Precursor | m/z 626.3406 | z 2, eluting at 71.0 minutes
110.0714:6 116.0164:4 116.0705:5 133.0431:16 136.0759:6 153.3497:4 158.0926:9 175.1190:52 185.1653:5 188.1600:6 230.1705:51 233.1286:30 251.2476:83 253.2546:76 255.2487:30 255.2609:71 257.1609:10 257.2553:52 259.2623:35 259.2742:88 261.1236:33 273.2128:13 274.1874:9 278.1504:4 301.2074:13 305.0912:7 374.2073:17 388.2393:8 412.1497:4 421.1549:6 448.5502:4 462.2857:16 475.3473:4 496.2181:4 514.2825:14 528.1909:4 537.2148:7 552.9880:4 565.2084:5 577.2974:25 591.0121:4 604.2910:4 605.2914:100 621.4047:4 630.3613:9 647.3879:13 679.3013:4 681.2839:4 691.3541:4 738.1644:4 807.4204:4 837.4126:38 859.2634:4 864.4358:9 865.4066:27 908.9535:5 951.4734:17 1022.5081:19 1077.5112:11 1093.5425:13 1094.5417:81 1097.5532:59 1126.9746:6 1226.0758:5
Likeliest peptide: [TMT6plex]-ASGC[Carbamidomethyl]PYIVR (confidence 99%)
Elemental formula: C52[13C]4H91N14[15N]O15S
Monoisotopic mass: 1250.6644 Da
Precursor mass error: +1.8 ppm
Matched intensity: 36%
From protein: non-specific serine/threonine protein kinase (MGAL_10B001081, A0A8B6HD03)
Protein's organism: Mytilus galloprovincialis
Stretches of unproven order: P5-Y6
Peak labels:
imm C(cam)	133.0431
imm Y	136.0759
y1-NH3	158.0926
y1	175.1190
intact tag	230.1705
y2-NH3	257.1609
a1	273.2128
y2	274.1874
b1	301.2074
int(SGC[Carbamidomethyl])	305.0912
int(PYI)	374.2073
b2	388.2393
int(C[Carbamidomethyl]PY)	421.1549
a4	577.2974
b4	605.2914
y5-NH3	630.3613
y5	647.3879
y6	807.4204
a6	837.4126
y7	864.4358
b6	865.4066
y8	951.4734

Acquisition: The sample material stems from Mytilus galloprovincialis. Recorded for this sample: run type: fraction series; material: hemocytes; tmt mix: 5 control and 5 Vibrio splendidus infected pools; fraction: high pH fraction 4. Enzyme: trypsin. MS instrument: LTQ Orbitrap Elite.